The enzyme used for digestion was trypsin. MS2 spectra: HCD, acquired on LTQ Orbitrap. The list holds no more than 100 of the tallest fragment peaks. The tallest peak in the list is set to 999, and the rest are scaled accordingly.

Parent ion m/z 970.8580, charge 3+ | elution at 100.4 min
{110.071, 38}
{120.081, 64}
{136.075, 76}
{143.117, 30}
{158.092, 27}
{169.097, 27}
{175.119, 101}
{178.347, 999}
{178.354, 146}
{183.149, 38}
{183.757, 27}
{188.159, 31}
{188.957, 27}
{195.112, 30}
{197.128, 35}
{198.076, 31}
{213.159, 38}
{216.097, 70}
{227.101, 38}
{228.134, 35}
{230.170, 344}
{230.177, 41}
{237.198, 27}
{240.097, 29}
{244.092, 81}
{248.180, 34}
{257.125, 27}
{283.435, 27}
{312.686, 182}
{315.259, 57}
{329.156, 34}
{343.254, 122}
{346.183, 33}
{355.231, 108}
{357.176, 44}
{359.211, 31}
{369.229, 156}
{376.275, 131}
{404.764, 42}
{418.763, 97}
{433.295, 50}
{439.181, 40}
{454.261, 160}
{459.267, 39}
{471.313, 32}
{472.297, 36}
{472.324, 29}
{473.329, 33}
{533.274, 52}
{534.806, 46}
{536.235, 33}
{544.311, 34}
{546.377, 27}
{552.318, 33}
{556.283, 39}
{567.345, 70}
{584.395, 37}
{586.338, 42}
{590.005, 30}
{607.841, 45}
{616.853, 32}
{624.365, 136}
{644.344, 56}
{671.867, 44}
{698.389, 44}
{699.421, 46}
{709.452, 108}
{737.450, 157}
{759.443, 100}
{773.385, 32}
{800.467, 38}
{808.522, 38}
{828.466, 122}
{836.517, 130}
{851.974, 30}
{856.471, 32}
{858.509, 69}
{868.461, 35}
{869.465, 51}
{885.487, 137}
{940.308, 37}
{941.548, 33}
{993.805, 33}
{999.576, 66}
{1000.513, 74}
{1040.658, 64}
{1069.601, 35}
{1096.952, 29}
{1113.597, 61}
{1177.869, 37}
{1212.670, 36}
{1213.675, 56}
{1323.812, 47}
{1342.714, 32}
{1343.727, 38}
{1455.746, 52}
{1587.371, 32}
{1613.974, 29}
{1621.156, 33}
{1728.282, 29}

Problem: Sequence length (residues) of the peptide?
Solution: 24 amino acid residues.

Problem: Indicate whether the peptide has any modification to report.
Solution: Yes (a TMT 6/10/11-plex tag on the N-terminus).

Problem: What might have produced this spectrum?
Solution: [TMT6plex]-SHIGLVYSQQINEVLDQLANLNGR - 0.99

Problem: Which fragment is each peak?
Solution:
m/z 175.12: y1
m/z 346.18: y3
m/z 459.27: y4
m/z 644.34: y6
m/z 885.49: y8
m/z 1000.51: y9
m/z 1113.60: y10
m/z 1212.67: y11
m/z 1455.75: y13
m/z 454.26: b2
m/z 567.35: b3
m/z 624.37: b4
m/z 312.69: b4^2+
m/z 737.45: b5
m/z 369.23: b5^2+
m/z 836.52: b6
m/z 418.76: b6^2+
m/z 999.58: b7
m/z 607.84: b9^2+
m/z 671.87: b10^2+
m/z 158.09: y1-NH3
m/z 329.16: y3-NH3
m/z 556.28: y5-NH3
m/z 868.46: y8-NH3
m/z 534.81: b8-H2O^2+
m/z 709.45: a5
m/z 808.52: a6
m/z 357.18: INE internal
m/z 110.07: Imm-H
m/z 136.08: Imm-Y
m/z 230.17: whole tag

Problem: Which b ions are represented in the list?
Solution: b2, b3, b4, b5, b6, b7, b9 and b10.